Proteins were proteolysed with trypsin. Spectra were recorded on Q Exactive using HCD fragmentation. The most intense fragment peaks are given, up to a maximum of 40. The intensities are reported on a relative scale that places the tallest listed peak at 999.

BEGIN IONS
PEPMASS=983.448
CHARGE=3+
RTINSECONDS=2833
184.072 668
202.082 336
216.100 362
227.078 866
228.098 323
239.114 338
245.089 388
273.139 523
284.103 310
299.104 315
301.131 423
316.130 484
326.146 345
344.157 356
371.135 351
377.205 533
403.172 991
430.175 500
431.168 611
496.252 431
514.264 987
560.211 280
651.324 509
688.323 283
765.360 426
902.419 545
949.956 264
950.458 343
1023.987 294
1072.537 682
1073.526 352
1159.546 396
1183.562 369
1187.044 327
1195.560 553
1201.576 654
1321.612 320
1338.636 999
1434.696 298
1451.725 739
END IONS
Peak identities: int. NT (216.10) | b2-H2O (227.08) | int. HT (239.11) | b2 (245.09) | int. NW (301.13) | int. WE (316.13) | int. AGNT (344.16) | y3 (377.21) | a3 (403.17) | int. NWE (430.18) | b3 (431.17) | y4-H2O (496.25) | y4 (514.26) | b4 (560.21) | y5 (651.32) | y6 (765.36) | y7 (902.42) | y16 2+ (949.96) | y16 2+ isotope (950.46) | y9 (1072.54) | y20 2+ (1159.55) | y10-H2O (1183.56) | y10 (1201.58) | y11-NH3 (1321.61) | y11 (1338.64) | y12-NH3 (1434.70) | y12 (1451.73)
Candidates:
#1 [+43.0058]-SNWEAGNTFTC[+57.0215]SVLHEGLHNHHTEK [probable]
PTMs: carbamylation on the N-terminus and carbamidomethylation on C11
Elemental formula: C125H182N40O42S
Monoisotopic mass: 2947.3056 Da
Backbone bonds with an ion: 14 of 24
Observed mass: 2947.322 Da